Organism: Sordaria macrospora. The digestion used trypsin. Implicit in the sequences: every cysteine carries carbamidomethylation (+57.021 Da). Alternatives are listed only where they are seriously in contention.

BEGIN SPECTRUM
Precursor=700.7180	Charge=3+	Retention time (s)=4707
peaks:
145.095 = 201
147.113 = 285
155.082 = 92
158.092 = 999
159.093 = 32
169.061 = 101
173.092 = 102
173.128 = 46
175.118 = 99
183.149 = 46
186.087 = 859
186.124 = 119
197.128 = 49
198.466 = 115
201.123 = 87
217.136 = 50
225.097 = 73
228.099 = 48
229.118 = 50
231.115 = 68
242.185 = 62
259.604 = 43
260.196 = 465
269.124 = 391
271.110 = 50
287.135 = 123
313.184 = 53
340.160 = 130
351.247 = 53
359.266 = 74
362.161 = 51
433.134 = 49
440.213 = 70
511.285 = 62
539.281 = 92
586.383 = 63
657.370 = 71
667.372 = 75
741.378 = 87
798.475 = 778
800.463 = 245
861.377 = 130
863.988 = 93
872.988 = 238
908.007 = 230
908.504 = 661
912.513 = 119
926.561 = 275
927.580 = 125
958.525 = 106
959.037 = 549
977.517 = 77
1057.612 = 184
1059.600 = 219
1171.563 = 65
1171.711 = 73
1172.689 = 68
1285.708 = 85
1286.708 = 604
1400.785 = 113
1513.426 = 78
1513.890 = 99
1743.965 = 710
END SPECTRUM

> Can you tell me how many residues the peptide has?
20 amino acid residues.

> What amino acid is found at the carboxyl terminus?
K, that is, lysine.

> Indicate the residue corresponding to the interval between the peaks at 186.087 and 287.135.
Difference 101.048, in line with threonine (T) (residue mass 101.048).

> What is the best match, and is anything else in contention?
NATAGSSLLDLMKPDNLVLK, probability 99%

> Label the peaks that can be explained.
145.095 = int(AT-CO), 147.113 = y1, 155.082 = int(AT-H2O), 158.092 = a2, 169.061 = b2-NH3, 173.092 = int(AT), 173.128 = int(SL-CO), 186.087 = b2, 201.123 = int(SL), 229.118 = int(LD), 242.185 = y2-H2O, 260.196 = y2, 269.124 = b3-H2O, 287.135 = b3, 340.160 = b4-H2O, 359.266 = y3, 440.213 = int(PDNL), 539.281 = int(PDNLV), 586.383 = y5, 798.475 = y7, 926.561 = y8, 977.517 = b19^2, 1057.612 = y9, 1285.708 = y11

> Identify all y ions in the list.
y1, y2, y3, y5, y7, y8, y9 and y11.